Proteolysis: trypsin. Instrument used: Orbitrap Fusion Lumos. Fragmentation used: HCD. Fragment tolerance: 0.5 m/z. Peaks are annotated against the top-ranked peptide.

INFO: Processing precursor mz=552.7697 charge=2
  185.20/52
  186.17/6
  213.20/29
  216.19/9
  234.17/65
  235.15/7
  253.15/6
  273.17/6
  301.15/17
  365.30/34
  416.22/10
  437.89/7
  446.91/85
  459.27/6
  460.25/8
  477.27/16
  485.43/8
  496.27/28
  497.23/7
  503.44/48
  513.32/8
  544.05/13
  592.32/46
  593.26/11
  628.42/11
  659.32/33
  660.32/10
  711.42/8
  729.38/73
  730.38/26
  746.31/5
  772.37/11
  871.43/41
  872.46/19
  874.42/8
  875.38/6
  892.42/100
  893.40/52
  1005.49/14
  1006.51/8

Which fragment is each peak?
a2 (185.20), b2 (213.20), y2-18 (216.19), y2 (234.17), y6(2+) (365.30), y7-18(2+) (437.89), y7(2+) (446.91), y4-18 (459.27), y4-17 (460.25), y4 (477.27), y8(2+) (503.44), b4 (513.32), p-18(2+) (544.05), y5 (592.32), y5 13C (593.26), b5 (628.42), y6-18 (711.42), y6 (729.38), y6 13C (730.38), b7 (871.43), b7 13C (872.46), y7-18 (874.42), y7 (892.42), y7 13C (893.40), y8 (1005.49), y8 13C (1006.51)

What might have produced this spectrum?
{"VLYHDQDSK": "99%"}

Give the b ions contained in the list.
b2, b4, b5 and b7.

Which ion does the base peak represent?
The ion y7 gives the peak at m/z 892.42; it corresponds to the last 7 residues (YHDQDSK), charge 1+.